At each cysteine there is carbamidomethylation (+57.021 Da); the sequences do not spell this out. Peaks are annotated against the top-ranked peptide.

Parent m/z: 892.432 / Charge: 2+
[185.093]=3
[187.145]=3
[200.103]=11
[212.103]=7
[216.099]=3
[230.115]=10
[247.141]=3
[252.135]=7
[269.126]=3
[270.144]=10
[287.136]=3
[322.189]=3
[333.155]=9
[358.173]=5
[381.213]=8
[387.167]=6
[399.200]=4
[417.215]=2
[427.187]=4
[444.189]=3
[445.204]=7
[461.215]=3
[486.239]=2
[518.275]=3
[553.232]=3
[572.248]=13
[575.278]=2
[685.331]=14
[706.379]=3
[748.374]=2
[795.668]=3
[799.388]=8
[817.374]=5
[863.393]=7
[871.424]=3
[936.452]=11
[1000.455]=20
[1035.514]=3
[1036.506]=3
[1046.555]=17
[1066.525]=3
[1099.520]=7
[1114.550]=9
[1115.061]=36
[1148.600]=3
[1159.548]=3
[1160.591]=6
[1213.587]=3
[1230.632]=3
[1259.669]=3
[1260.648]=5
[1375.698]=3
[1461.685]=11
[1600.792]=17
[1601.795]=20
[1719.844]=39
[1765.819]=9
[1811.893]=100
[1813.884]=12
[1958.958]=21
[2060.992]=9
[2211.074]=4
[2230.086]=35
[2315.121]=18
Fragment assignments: 212.103 a2+; 387.167 b3+; 444.189 b4+; 518.275 y4+; 572.248 b5+; 685.331 b6+; 748.374 y6+; 863.393 y7+; 936.452 y8-CH4SO+; 1000.455 y8+; 1099.520 y9+
Ranked matches:
1) (pyro)-QQFGQLVHDETPM(ox)VR | 0.90
Calculated mass: 1782.8359 Da | Matched intensity: 15% | Backbone bonds with an ion: 8 of 14 | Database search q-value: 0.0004 | Protein match: Protein phosphatase PP2A regulatory subunit A (SMACR_01919, A0A8S8ZHQ9) | Location: 169-183 | Protein's organism: Sordaria macrospora | Neutral mass: 1782.849 Da

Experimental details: Sample organism: Sordaria macrospora. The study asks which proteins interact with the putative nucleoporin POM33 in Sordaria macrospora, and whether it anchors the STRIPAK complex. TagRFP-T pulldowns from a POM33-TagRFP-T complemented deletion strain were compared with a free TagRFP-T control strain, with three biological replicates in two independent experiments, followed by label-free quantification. The sample: material: mycelium; medium: biomalt maize medium (BMM), liquid; time: 3 days growth; extract: anti-TagRFP-T pulldown, in-gel tryptic digest. The digesting enzyme was trypsin. The instrument was Q Exactive HF. Fragment m/z values are singly charged equivalents where a charge could be assigned, and as recorded otherwise.